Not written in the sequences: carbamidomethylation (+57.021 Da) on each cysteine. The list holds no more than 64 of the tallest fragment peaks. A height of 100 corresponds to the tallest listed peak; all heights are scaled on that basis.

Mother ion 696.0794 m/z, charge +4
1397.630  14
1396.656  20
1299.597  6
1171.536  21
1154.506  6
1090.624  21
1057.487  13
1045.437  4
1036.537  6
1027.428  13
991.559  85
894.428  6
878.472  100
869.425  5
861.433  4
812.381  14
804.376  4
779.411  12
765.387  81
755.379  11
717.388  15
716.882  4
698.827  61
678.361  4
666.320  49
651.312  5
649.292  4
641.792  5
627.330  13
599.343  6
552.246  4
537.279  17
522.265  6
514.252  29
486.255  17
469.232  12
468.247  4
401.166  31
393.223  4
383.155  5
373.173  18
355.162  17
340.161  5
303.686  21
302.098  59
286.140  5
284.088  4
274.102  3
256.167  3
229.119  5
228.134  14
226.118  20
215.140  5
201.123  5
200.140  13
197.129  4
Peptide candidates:
* GTGPGAEMTGWLNLPQNYDKEEFAR, near certain
Modifications: none | Monoisotopic mass: 2780.2864 Da | Error: +0.7 ppm | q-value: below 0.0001 | From protein: Glucose-6-phosphate isomerase (pgi, Q9X670) | Protein positions: 38-62 | Residues the ladder does not order: G1-W11, F23-R25
Annotation:
1397.630  14 = unknown
1396.656  20 = y11+
1299.597  6 = y10+
1171.536  21 = y9+
1154.506  6 = y9-NH3+
1090.624  21 = unknown
1057.487  13 = y8+
1045.437  4 = b11+
1036.537  6 = unknown
1027.428  13 = b11-H2O+
991.559  85 = unknown
894.428  6 = y7+
878.472  100 = unknown
869.425  5 = unknown
861.433  4 = unknown
812.381  14 = y13++
804.376  4 = unknown
779.411  12 = y6+
765.387  81 = unknown
755.379  11 = y12++
717.388  15 = unknown
716.882  4 = unknown
698.827  61 = y11++
678.361  4 = unknown
666.320  49 = unknown
651.312  5 = y5+
649.292  4 = unknown
641.792  5 = y10-NH3++
627.330  13 = unknown
599.343  6 = unknown
552.246  4 = b7-H2O+
537.279  17 = unknown
522.265  6 = y4+
514.252  29 = unknown
486.255  17 = unknown
469.232  12 = unknown
468.247  4 = unknown
401.166  31 = unknown
393.223  4 = y3+
383.155  5 = unknown
373.173  18 = internal DKE
355.162  17 = internal PGAE
340.161  5 = internal PQN
303.686  21 = unknown
302.098  59 = unknown
286.140  5 = unknown
284.088  4 = unknown
274.102  3 = unknown
256.167  3 = unknown
229.119  5 = unknown
228.134  14 = unknown
226.118  20 = internal PGA
215.140  5 = unknown
201.123  5 = unknown
200.140  13 = unknown
197.129  4 = unknown

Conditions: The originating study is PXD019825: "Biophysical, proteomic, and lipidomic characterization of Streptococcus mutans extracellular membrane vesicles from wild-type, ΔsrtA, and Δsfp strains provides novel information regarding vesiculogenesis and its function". Taxonomy: Streptococcus mutans serotype C. Digestion was done with trypsin. Instrument used: Q Exactive HF.